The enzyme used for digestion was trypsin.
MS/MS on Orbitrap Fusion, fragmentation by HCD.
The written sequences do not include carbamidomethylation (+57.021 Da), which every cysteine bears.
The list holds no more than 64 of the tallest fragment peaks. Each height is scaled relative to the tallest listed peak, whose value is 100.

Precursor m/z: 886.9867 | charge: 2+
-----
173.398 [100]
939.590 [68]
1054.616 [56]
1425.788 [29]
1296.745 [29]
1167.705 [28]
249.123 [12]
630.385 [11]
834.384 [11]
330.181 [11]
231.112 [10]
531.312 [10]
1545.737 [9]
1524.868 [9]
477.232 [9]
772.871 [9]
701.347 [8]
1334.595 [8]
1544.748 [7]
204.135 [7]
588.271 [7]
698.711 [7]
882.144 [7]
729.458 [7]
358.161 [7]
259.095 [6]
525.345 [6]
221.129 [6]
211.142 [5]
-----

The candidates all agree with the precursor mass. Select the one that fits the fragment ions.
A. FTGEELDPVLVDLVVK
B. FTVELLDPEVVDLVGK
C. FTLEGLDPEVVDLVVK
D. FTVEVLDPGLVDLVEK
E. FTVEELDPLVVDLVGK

E fits best. The matched b and y ions number 2 for A, 9 for B, 2 for C, 5 for D and 13 for E.

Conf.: confident, 99%
Matched peaks: 204.135: y2+, 221.129: a2+, 231.112: b2-H2O+, 249.123: b2+, 259.095: int EE, 330.181: b3-H2O+, 358.161: int VEE, 477.232: b4+, 531.312: y5+, 588.271: b5-H2O+, 630.385: y6+, 701.347: b6-H2O+, 729.458: y7+, 834.384: b7+, 939.590: y9+, 1054.616: y10+, 1167.705: y11+, 1296.745: y12+, 1425.788: y13+, 1524.868: y14+